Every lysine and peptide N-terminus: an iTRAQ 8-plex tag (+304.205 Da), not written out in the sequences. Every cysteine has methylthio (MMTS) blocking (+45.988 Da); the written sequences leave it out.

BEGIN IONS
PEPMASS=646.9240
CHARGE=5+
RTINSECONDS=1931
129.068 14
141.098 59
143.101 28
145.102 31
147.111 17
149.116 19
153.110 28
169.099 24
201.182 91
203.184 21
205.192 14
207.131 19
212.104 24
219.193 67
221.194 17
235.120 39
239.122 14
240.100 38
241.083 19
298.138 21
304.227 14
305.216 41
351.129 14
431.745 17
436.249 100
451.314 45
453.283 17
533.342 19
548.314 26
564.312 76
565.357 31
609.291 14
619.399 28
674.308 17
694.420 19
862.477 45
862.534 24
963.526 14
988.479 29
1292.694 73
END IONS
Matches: {"MQVDQEEPHVEEQQQQTPAENK": "probable"}
Chemical formula: C121[13C]14H216N38[15N]2O49S
Intensity explained: 28%
Backbone bonds with an ion: 6 of 21
From protein: Heat shock 70 kDa protein 4 (HSPA4, P34932)
Neutral mass: 3229.584 Da
Explained peaks:
  298.138 internal PAE
  431.745 y_5++
  436.249 b_1
  451.314 y_1
  564.312 b_2
  565.357 y_2
  862.477 y_5
  963.526 y_6

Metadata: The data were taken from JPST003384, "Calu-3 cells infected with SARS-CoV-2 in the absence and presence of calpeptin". Sample from Homo sapiens. Sample details: strain: Calu-3; material: cells. Enzyme: trypsin. Spectra were acquired on TripleTOF 5600.